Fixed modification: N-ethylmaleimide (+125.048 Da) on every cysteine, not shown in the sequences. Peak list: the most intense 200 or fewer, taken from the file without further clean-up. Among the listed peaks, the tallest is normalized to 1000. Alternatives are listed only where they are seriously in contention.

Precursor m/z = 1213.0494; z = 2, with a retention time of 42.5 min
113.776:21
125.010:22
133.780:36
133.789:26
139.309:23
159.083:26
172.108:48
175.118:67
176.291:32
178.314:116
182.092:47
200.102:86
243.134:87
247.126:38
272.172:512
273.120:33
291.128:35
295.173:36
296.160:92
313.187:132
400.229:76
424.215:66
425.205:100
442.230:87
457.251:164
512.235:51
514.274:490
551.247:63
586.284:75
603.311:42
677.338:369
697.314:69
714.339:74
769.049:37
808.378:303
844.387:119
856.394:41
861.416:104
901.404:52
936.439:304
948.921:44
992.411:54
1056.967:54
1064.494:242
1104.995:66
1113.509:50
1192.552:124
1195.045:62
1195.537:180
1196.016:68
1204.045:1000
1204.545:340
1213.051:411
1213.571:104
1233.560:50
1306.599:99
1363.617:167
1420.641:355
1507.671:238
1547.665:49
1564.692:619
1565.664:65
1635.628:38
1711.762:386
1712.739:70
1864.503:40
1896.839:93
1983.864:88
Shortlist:
- QALESGQFGSGGNQQQMYGGQPR, 99%
Modified residues: none
Molecular formula: C100H153N33O36S
Calculated mass: 2424.0877 Da
Mass error: -1.4 ppm
Share of listed intensity explained: 87%
Cleavages seen: 21 of 22
Residues whose order the peaks leave open: Q1-A2
Assignments: 1204.05: prec-H2O^2, 1564.69: y15, 272.17: y2, 514.27: y5, 1213.05: prec^2, 1711.76: y16, 677.34: y6, 1420.64: y13, 1204.55: prec-H2O^2 13C, 936.44: y8, 808.38: y7, 1064.49: y9, 1507.67: y14, 1363.62: y12, 457.25: y4, 313.19: b3, 1192.55: y10, 844.39: b8-NH3, 861.42: b8, 425.21: b4-NH3, 1306.60: y11, 1896.84: y18, 296.16: b3-NH3, 1983.86: y19, 243.13: int(LE), 442.23: b4, 200.10: b2, 400.23: y3, 586.28: b6, 714.34: b7, 697.31: b7-NH3, 175.12: y1, 424.22: b4-H2O, 1105.00: y21-NH3^2, 1056.97: y20^2, 901.40: b9-NH3, 512.24: b5-NH3, 1113.51: y21^2, 1233.56: b13, 1547.67: y15-NH3, 172.11: a2, 182.09: b2-H2O, 948.92: y18^2, 295.17: b3-H2O, 273.12: int(SGQ)

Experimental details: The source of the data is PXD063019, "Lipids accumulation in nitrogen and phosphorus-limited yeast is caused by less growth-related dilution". Species listed for the study: Yarrowia lipolytica and Rhodotorula toruloides. Experimental condition: strain: IFO0880; material: cells; method: label-free data-dependent acquisition, Orbitrap Fusion Lumos. The sample was digested using trypsin. Which fragmentation method? HCD.